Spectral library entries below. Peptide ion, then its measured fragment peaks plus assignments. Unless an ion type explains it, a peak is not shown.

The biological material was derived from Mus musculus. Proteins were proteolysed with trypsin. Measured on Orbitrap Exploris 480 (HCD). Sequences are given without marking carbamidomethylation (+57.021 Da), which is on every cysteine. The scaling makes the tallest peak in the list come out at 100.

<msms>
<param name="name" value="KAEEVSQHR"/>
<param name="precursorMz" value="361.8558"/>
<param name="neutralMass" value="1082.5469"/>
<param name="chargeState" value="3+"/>
<peak_mz>110.071 112.087 129.114 156.592 157.110 158.092 173.092 175.119 183.113 200.140 201.087 212.110 216.098 221.102 241.083 255.628 259.092 264.138 295.151 311.173 312.182 313.671 330.128 356.180 369.188 423.209 430.227 433.710 440.236 441.192 442.714 458.225 478.236 509.258 510.241 527.268 529.295 557.297 609.306 626.337 737.375 738.355 755.377</peak_mz>
<RelativeIntensity>35 5 4 12 4 8 32 55 16 6 38 10 4 5 6 3 13 14 10 5 46 6 20 6 11 26 4 13 36 29 4 25 8 7 30 100 7 6 6 31 7 5 32</RelativeIntensity>
<annotation>"immonium H" "immonium R-NH3" "immonium R" "y2^2" "y1-H2O" "y1-NH3" "internal AE-CO" "y1" "b2-NH3" "b2" "internal AE" "y3-NH3^2" "internal SQ" "b4-NH3^2" "internal EE-H2O" "y4-NH3^2" "internal EE" "y4^2" "y2-NH3" "b3-H2O" "y2" "y5^2" "internal AEE" "parent-NH3^3" "y6-H2O^2" "y3-NH3" "a4" "y7-H2O^2" "y3" "b4-NH3" "y7^2" "b4" "y8^2" "y4-H2O" "y4-NH3" "y4" "a5" "b5" "y5-NH3" "y5" "y6-H2O" "y6-NH3" "y6"</annotation>
</msms>
Probability correct: 99%